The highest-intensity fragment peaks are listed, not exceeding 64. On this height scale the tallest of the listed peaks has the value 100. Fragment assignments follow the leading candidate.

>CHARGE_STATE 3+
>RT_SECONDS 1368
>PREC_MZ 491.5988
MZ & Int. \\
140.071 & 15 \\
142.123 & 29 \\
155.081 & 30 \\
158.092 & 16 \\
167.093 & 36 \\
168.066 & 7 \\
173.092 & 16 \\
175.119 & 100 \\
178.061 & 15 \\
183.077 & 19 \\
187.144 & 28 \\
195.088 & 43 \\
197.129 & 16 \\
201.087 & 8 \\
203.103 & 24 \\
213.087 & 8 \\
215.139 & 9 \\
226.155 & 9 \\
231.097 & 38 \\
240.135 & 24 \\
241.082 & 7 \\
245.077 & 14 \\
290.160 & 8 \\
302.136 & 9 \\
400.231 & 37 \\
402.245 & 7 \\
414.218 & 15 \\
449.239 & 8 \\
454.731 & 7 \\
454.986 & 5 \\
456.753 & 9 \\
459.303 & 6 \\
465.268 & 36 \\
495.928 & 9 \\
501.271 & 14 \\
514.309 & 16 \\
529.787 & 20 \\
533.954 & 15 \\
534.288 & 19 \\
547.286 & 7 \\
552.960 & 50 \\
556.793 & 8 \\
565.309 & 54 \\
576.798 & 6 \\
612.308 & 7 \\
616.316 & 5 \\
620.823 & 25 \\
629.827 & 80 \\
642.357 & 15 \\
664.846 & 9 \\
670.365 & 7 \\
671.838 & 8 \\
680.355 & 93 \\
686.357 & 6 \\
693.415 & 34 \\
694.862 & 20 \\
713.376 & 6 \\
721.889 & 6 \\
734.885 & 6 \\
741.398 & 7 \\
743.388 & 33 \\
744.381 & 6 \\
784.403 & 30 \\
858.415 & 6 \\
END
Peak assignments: 175.119 [y1]; 402.245 [y3]; 465.268 [y7 2+]; 529.787 [y8 2+]; 565.309 [y9 2+]; 629.827 [y10 2+]; 680.355 [y11 2+]; 215.139 [b2]; 158.092 [y1-NH3]; 670.365 [y5-NH3]; 784.403 [y6-NH3]; 456.753 [y7-NH3 2+]; 556.793 [y9-NH3 2+]; 620.823 [y10-H2O 2+]; 671.838 [y11-NH3 2+]; 197.129 [b2-H2O]; 576.798 [b10-H2O 2+]; 187.144 [a2]; 173.092 [int. EA-CO]; 183.077 [int. EA-H2O]; 201.087 [int. EA]; 203.103 [int. TE-CO]; 213.087 [int. TE-H2O]; 231.097 [int. TE]; 302.136 [int. TEA]
Sequence: ITEAEKNERVQR, probability 99%
Mods: none
Formula: C60H105N21O22
Mass error: +0.2 ppm
Bond coverage: 7 of 11
From protein: Ezrin (EZR, F7BPT4)
Protein positions: 596-607
Organism: Equus caballus
Order not shown by the fragments: K6-R9, V10-Q11

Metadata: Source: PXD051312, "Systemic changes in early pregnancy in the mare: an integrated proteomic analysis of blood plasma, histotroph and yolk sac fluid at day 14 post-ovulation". Derived from Equus caballus. The digestion used trypsin. Method used for fragmentation: HCD.